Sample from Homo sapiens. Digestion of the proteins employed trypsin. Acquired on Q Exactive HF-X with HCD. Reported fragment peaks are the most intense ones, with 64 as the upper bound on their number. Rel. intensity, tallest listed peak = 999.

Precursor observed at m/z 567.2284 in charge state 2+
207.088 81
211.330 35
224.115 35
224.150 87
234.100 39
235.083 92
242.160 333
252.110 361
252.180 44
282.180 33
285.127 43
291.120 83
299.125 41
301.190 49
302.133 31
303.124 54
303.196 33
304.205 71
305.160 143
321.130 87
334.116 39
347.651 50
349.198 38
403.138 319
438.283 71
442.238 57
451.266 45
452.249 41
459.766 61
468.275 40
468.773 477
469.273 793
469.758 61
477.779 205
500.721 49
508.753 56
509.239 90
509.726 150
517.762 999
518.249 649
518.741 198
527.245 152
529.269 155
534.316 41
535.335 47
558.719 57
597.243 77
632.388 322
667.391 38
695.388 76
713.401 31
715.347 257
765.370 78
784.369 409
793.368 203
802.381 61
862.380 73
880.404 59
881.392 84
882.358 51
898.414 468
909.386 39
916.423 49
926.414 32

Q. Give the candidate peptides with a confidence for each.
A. HNS[Phospho]WSSSSR[Label:13C(6)]
Confidence: very strong

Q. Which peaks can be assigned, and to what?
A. a2 at 224.12, b2-H2O at 234.10, b2-NH3 at 235.08, b2 at 252.11, b3-H3PO4 at 321.13, y4 at 442.24, y5 at 529.27, prec-NH3(2+) at 558.72, y6 at 715.35, y7-H3PO4 at 784.37, y7 at 882.36, y8-H3PO4 at 898.41

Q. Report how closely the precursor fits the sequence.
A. The calculated m/z comes out at 567.2270, for an error of +2.5 ppm.

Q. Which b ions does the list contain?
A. b2.